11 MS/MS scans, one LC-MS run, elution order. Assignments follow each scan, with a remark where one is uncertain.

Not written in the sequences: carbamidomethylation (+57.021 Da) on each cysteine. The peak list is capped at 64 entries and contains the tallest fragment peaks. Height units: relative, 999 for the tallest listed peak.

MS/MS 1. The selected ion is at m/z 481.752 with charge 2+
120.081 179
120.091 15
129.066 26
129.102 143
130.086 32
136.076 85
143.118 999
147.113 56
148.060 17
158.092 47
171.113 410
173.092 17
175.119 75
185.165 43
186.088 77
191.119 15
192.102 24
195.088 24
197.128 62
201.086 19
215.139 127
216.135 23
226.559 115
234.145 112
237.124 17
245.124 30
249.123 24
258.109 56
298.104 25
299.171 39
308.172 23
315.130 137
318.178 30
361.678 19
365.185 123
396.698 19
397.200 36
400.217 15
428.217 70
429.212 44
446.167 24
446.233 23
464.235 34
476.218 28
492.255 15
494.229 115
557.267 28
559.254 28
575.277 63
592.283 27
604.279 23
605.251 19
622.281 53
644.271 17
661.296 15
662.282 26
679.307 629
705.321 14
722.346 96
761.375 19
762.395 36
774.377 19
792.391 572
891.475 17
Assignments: y1-H2O 129.102; y1-NH3 130.086; a2 143.118; y1 147.113; internal GQ-CO 158.092; b2 171.113; internal GQ 186.088; y2-H2O 216.135; y2 234.145; internal QE 258.109; internal IGQ 299.171; internal GQE 315.130; y3 365.185; y7^2 396.698; internal IGQE 428.217; internal GQEM 446.167; y8^2 446.233; y4-H2O 476.218; y4 494.229; y5-H2O 604.279; y5 622.281; y6-H2O 661.296; y6-NH3 662.282; y6 679.307; y7-H2O 774.377; y7 792.391
Sequence: AVIGQEMSK (prob. 99%)
Backbone bonds with an ion: 8 of 8 | Specificity: one end was not made by the enzyme

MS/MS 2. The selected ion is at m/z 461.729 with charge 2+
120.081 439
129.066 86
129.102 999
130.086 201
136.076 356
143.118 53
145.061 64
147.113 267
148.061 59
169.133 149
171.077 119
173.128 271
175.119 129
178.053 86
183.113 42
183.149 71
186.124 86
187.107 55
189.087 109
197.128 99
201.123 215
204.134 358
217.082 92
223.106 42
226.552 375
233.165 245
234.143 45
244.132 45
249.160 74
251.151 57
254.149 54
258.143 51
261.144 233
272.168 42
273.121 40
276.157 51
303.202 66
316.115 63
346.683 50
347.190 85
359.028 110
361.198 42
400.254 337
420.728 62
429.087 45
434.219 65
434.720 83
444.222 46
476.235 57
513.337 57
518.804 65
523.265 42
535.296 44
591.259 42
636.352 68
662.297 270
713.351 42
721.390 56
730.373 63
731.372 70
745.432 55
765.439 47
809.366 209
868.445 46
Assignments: imm(F) 120.081; y1-H2O 129.102; y1-NH3 130.086; y1 147.113; a2 233.165; y2-H2O 258.143; y2 276.157; internal ADE 316.115; y3 347.190; y4 476.235; y5 591.259; y6 662.297; y7 809.366
Sequence: IFADEAEK (prob. 99%)
Backbone bonds with an ion: 7 of 7 | Specificity: one end was not made by the enzyme

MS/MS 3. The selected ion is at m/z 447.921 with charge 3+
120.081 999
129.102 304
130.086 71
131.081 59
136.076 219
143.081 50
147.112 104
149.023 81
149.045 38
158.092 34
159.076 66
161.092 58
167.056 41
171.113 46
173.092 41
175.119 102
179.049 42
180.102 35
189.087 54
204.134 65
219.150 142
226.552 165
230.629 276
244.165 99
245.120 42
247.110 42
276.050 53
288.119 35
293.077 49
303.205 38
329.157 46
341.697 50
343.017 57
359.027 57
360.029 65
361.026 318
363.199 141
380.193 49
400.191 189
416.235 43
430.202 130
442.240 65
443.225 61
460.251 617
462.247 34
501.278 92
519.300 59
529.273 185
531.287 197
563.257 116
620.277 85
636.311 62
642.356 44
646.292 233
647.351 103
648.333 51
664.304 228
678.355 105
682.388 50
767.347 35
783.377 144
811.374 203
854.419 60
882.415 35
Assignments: y1-H2O 129.102; y1-NH3 130.086; y1 147.112; y2 204.134; y3 303.205; b3 329.157; y8-H2O^2 341.697; b7^2 363.199; b4 430.202; b9^2 442.240; a5 501.278; b5 529.273; b6 642.356; y8-H2O 682.388
Sequence: RGDTVIT[Dehydrated]TGGVVGK (prob. 30%); or RGDTVITT[Dehydrated]GGVVGK (prob. 10%)

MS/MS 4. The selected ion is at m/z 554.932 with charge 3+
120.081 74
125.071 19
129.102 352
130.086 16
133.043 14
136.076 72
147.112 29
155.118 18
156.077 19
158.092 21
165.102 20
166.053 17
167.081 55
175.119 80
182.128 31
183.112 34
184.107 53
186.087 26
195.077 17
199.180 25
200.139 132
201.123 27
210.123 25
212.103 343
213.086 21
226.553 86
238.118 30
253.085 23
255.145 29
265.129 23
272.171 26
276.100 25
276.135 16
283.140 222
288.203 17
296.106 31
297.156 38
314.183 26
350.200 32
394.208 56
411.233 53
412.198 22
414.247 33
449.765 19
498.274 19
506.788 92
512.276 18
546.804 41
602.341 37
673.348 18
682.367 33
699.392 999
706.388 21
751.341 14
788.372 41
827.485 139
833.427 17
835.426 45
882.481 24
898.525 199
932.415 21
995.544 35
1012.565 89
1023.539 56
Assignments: y1-H2O 129.102; y1-NH3 130.086; imm(Y) 136.076; y1 147.112; a2 200.139; b2-H2O 210.123; y6-H2O 751.341; y7 932.415
Sequence: QVPDYKYW[Oxidation]AYGEK (prob. 35%)

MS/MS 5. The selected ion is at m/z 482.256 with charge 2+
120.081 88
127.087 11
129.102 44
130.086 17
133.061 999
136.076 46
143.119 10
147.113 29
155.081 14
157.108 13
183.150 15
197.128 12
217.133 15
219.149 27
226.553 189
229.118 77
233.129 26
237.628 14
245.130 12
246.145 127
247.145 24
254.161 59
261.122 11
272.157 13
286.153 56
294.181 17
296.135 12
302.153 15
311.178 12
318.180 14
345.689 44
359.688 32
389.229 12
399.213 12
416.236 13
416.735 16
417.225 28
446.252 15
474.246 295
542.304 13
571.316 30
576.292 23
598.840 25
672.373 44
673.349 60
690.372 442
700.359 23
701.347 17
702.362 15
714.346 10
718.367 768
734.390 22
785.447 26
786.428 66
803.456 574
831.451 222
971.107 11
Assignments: imm(F) 120.081; internal GP-CO 127.087; y1 133.061; imm(Y) 136.076; internal GP 155.081; internal PF-CO 217.133; y2-NH3 229.118; internal PY-CO 233.129; b4^2 237.628; internal PF 245.130; y2 246.145; b2 254.161; internal PY 261.122; b5^2 286.153; b6^2 359.688; a3 389.229; b3-H2O 399.213; b3 417.225; a4 446.252; b4 474.246; a6 690.372; b6-H2O 700.359; b6-NH3 701.347; b6 718.367; a7 803.456; b7 831.451
Sequence: RPYGPFLN (prob. 99%)
Backbone bonds with an ion: 6 of 7 | Specificity: one end was not made by the enzyme

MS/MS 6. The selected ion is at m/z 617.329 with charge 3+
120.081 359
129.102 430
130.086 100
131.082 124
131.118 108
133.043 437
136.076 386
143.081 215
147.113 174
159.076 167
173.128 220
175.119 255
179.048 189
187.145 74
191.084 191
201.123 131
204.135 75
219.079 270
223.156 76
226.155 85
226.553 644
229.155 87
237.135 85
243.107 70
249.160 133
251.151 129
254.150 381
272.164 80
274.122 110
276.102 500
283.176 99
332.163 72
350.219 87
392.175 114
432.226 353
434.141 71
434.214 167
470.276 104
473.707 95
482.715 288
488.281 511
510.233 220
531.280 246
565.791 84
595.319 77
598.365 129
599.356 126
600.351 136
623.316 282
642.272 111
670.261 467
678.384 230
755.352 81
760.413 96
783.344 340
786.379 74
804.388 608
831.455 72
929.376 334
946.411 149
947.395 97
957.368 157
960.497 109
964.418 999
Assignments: y1-H2O 129.102; y1-NH3 130.086; imm(Y) 136.076; y1 147.113; a2 191.084; b2 219.079; b3 332.163; y14^2 678.384; y8 760.413; y9 831.455; y10 960.497
Sequence: SMIYPGKIEAETGAAAIK (prob. 90%)
Backbone bonds with an ion: 7 of 17 | Specificity: one end was not made by the enzyme

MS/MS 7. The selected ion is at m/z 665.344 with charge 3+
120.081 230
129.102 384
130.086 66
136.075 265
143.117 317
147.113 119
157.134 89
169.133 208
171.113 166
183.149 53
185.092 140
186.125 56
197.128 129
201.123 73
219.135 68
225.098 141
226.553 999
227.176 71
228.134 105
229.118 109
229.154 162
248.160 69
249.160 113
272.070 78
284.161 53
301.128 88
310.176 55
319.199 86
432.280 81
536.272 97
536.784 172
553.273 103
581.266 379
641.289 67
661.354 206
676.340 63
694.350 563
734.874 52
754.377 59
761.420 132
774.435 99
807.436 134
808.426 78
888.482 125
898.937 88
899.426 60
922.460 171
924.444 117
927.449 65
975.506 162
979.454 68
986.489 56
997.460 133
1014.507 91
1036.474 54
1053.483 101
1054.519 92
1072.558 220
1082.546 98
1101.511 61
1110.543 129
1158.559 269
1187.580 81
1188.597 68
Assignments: y1-H2O 129.102; y1-NH3 130.086; y1 147.113; b2 225.098; y2 248.160; y3 319.199; y4 432.280; y10^2 536.784; a6 553.273; b6 581.266; internal PSNIND 641.289; y6 661.354; b7-H2O 676.340; b7 694.350; y7 774.435; b8 807.436; y8 888.482; b9 922.460; y9 975.506; y10 1072.558; y11 1187.580
Sequence: SHGEGLLIDPSNINDIATK (prob. 99%)
Backbone bonds with an ion: 13 of 18 | Specificity: one end was not made by the enzyme

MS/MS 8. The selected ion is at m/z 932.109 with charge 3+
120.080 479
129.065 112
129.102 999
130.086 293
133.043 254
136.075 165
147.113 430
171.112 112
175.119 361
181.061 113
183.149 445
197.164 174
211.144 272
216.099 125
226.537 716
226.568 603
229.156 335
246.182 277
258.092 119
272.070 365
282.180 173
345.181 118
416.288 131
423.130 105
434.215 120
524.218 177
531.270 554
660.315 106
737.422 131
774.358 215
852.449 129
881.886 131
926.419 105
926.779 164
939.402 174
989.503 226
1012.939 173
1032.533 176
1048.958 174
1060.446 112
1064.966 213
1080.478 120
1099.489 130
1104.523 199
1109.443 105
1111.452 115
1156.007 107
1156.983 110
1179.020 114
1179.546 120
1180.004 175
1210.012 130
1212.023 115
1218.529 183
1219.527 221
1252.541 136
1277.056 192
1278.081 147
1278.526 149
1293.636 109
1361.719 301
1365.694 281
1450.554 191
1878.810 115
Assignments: imm(F) 120.080; y1-H2O 129.102; y1-NH3 130.086; imm(Y) 136.075; y1 147.113; y2-NH3 229.156; y2 246.182; y4 416.288; y7 737.422; y8 852.449; y16^2 881.886; precursor-NH3^3 926.419; y17^2 939.402; y9 989.503; y18^2 1012.939; b9 1032.533; b20-H2O^2 1099.489; y10 1104.523; y21^2 1156.007; b22-NH3^2 1210.012; y22-NH3^2 1212.023; b22^2 1218.529; y23^2 1277.056; b11 1293.636
Sequence: KLLENTAFDFNGN[Ammonia-loss]GWDHDTGYGLVK (prob. 60%); or KLLENTAFDFN[Ammonia-loss]GNGWDHDTGYGLVK (prob. 10%)

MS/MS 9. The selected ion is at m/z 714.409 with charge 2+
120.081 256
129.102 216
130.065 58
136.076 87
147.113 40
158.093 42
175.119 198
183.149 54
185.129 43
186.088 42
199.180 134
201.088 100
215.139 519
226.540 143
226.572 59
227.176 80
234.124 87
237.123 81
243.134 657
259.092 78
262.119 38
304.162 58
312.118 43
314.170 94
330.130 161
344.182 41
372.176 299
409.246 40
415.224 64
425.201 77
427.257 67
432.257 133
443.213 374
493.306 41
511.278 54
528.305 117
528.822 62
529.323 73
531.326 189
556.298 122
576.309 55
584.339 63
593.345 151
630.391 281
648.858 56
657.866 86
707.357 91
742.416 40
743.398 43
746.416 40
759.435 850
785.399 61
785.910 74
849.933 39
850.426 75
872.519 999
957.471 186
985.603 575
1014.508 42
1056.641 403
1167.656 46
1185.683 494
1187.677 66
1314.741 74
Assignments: y1-NH3 158.093; y1 175.119; internal AL 185.129; internal LI-CO 199.180; internal EA 201.088; a2 215.139; internal LI 227.176; b2 243.134; internal EE 259.092; y2 304.162; internal EEA-H2O 312.118; internal EAL 314.170; internal EEA 330.130; a3 344.182; b3 372.176; b4-H2O 425.201; internal EALI 427.257; y3 432.257; b4 443.213; y8^2 493.306; a5 528.305; y9^2 528.822; y9^2 M+1 529.323; y4 531.326; b5 556.298; y10-H2O^2 584.339; y10^2 593.345; y5 630.391; y11-H2O^2 648.858; y11^2 657.866; y6-NH3 742.416; y6 759.435; y7 872.519; y8 985.603; y9 1056.641; y10 1185.683
Sequence: LEEALIEVVKER (prob. 99%)
Backbone bonds with an ion: 11 of 11 | Specificity: one end was not made by the enzyme

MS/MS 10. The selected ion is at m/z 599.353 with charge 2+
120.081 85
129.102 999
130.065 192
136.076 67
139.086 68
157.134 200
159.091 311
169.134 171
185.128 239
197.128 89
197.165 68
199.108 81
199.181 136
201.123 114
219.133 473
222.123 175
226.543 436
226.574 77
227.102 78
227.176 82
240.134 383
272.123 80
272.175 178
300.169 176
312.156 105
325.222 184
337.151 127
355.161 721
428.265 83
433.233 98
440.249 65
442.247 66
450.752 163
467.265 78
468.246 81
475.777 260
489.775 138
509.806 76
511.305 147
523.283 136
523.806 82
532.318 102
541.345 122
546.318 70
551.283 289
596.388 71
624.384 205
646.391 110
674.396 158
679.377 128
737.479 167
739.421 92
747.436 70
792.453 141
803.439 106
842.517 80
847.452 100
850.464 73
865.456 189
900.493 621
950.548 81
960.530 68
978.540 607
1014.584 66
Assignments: a2 157.134; imm(W) 159.091; b2 185.128; y7^2 450.752; y5 674.396; y6 803.439; y7 900.493
Sequence: AIIPETVLWR (prob. 70%)

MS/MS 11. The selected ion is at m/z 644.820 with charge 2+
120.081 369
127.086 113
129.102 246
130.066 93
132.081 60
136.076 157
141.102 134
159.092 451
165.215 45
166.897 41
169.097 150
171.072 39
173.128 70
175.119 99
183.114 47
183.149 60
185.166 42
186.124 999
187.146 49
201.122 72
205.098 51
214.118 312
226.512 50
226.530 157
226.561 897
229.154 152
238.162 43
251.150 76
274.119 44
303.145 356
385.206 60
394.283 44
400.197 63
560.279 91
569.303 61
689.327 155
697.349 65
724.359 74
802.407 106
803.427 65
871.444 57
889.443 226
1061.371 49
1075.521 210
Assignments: imm(F) 120.081; imm(W) 159.092; internal SI-CO 173.128; internal SI-H2O 183.114; a2 186.124; internal SI 201.122; b2 214.118; internal LH 251.150; internal WS 274.119; y2 303.145; b3 400.197; y5 560.279; y6 689.327; y7 802.407; y8 889.443; y9 1075.521
Sequence: NVWSIEGSLHF (prob. 99%)
Backbone bonds with an ion: 6 of 10 | Specificity: one end was not made by the enzyme

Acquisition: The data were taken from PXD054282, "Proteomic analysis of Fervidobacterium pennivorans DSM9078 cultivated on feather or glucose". Sample species: Fervidobacterium pennivorans DSM 9078. Conditions of this sample: strain: DSM 9078; genome: CP003260. Enzymatic digestion was performed using trypsin. The experiment used Orbitrap Exploris 480 as its mass spectrometer.